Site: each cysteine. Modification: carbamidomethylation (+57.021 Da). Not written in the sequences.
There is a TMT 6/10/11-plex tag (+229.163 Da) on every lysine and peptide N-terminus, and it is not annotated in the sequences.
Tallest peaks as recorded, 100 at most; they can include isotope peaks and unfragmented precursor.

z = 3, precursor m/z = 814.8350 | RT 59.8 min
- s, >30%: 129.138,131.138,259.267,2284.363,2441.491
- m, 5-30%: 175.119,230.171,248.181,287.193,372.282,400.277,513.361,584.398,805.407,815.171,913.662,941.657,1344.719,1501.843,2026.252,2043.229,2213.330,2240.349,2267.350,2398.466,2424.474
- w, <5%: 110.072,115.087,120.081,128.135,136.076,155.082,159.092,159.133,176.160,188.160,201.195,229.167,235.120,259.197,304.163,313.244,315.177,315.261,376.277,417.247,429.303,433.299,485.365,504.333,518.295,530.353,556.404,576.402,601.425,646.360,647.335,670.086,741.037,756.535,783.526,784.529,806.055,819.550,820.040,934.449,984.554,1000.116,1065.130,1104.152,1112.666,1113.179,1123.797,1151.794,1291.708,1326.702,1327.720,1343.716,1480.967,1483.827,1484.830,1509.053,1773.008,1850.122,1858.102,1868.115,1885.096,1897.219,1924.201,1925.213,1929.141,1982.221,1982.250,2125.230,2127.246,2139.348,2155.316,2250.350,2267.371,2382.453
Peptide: GILAKPLKEGTETIER [almost certain, 99%]
Elemental formula: C101[13C]12H195N24[15N]3O31; Calculated monoisotopic mass: 2441.4826 Da; Precursor error: +0.2 ppm; Backbone bonds with an ion: 13 of 15; Protein match: DNA-directed RNA polymerase subunit beta' (rpoC, P37871); Location: 823-838; Taxon: Bacillus subtilis; Measured neutral mass: 2441.483 Da; Order not fixed by the main ion series: P6-L7, G10-T11
Ion assignments: 128.135 reporter ion | 129.138 reporter ion | 131.138 reporter ion | 175.119 y1 | 230.171 tag ion | 259.197 a1 | 287.193 b1 | 304.163 y2 | 372.282 a2 | 400.277 b2 | 417.247 y3 | 485.365 a3 | 513.361 b3 | 518.295 y4 | 556.404 a4 | 576.402 b7²⁺ | 584.398 b4 | 646.360 y9²⁺ | 647.335 y5 | 805.407 y7 | 819.550 b9²⁺ | 913.662 a5 | 934.449 y8 | 941.657 b5 | 1123.797 a7 | 1151.794 b7 | 1291.708 y9 | 1483.827 y11-H2O | 1484.830 y11-H2O+i | 1501.843 y11 | 1509.053 b8 | 2026.252 b13 | 2043.229 y14 | 2139.348 b14

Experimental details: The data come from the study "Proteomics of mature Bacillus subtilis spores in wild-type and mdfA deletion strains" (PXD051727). The sample analysed here came from Bacillus subtilis PY79. Digestion: trypsin. Instrument for these spectra: Orbitrap Fusion.